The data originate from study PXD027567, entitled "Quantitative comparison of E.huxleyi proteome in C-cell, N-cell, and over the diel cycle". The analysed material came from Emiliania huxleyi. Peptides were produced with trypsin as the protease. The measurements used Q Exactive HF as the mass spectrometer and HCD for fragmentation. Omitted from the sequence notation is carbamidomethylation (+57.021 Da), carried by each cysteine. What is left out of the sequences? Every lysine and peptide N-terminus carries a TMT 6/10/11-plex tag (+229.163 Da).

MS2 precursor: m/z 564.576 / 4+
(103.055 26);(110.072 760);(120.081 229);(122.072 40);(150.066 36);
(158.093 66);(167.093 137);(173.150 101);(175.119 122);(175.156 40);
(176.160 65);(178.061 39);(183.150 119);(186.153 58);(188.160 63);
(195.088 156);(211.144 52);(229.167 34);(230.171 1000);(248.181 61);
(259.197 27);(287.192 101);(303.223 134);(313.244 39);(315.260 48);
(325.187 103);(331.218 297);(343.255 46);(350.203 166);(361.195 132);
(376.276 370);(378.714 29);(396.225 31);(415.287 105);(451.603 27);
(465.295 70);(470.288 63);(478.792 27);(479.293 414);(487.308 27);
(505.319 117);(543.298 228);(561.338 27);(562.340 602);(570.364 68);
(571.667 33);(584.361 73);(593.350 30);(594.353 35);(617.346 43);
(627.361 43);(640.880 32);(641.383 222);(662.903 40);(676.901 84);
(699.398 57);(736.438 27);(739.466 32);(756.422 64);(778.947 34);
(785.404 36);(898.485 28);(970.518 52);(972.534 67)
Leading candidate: TPDGKPINAFGHGEK (prob. 0.99)
Molecular formula: C93[13C]12H166N23[15N]3O28 | Monoisotopic mass: 2254.2679 Da | Share of listed intensity explained: 76% | Cleavages seen: 11 of 14 | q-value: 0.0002 | Order not shown by the fragments: P2-D3, G4-K5, P6-I7
Fragment assignments: H immonium = 110.07, F immonium = 120.08, internal-GH-CO = 167.09, internal-PI-CO = 183.15, internal-GH = 195.09, internal-PI = 211.14, tag ion = 230.17, a1 = 303.22, internal-PIN = 325.19, b1 = 331.22, y4 2+ = 350.20, y1 = 376.28, y5 2+ = 378.71, internal-PINA = 396.23, internal-GK = 415.29, b5-H2O 2+ = 470.29, b5 2+ = 479.29, y2-H2O = 487.31, y2 = 505.32, b3 = 543.30, y3 = 562.34, y12 3+ = 571.67, b7 2+ = 584.36, b8 2+ = 641.38, b9 2+ = 676.90, y4 = 699.40, y5 = 756.42, b11 2+ = 778.95